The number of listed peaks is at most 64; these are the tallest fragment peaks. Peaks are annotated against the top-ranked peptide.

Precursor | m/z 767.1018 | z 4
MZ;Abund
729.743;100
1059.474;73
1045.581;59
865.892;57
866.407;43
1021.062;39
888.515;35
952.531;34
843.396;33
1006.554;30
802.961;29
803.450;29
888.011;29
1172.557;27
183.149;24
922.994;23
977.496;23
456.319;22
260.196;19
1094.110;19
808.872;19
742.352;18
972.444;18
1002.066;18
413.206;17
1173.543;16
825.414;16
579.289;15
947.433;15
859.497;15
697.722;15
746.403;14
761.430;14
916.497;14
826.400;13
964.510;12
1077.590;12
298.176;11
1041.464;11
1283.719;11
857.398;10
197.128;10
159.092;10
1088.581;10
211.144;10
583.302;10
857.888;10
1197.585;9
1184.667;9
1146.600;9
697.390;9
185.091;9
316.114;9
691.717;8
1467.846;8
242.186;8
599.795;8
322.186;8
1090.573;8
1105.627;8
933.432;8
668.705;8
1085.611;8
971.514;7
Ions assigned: [(322.186, "y2"), (579.289, "y4"), (742.352, "y5"), (843.396, "y6"), (972.444, "y7"), (1059.474, "y8"), (1172.557, "y9"), (242.186, "b2"), (1197.585, "b10"), (808.872, "b14(2+)"), (865.892, "b15(2+)"), (1041.464, "y8-H2O"), (316.114, "internal-EGE")]
Putative peptide: KLFEGENEHLSSMNNYLSETYQEFR - 0.99
Mods: none | Elemental formula: C134H197N35O46S | Calculated mass: 3064.3873 Da | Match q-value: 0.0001 | Organism: Homo sapiens | Neutral mass: 3064.378 Da

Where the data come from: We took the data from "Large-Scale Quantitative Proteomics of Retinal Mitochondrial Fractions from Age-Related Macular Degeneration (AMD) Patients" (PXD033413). The biological material was derived from Homo sapiens. Sample conditions: material: retinal pigment epithelium, organelle-enriched fraction; clinical group: early AMD (Minnesota Grading System stage 2). Protein digestion was performed with trypsin. Instrument | Orbitrap Fusion Lumos.